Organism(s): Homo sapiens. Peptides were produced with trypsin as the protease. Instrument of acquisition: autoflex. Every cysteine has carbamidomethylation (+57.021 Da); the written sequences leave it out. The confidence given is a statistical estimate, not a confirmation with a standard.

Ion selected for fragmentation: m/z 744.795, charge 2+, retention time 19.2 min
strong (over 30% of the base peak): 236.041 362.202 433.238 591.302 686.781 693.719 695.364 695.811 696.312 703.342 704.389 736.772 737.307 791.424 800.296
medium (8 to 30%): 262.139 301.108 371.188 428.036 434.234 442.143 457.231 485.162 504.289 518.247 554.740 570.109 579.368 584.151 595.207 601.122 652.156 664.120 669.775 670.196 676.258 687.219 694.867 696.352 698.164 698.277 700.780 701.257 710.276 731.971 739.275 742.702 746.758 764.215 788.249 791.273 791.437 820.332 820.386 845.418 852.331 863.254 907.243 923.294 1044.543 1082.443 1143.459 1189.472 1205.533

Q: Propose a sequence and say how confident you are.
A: ANDS(ph)DDSISAATNK (firm)

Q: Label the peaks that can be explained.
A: 301.108: b3+, 362.202: y3+, 433.238: y4+, 485.162: b5-H3PO4+, 591.302: y6+, 687.219: b7-H3PO4+, 695.811: precursor-H3PO4++, 698.164: b6+, 704.389: y7+, 791.424: y8+, 800.296: b8-H3PO4+, 1205.533: y12-H3PO4+

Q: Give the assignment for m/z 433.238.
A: Ion: y4+. m/z: 433.238. Corresponds to the last 4 residues (ATNK), charge 1+.

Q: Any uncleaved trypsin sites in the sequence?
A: None.

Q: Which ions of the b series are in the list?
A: b3 and b6.

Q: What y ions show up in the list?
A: y3, y4, y6, y7 and y8.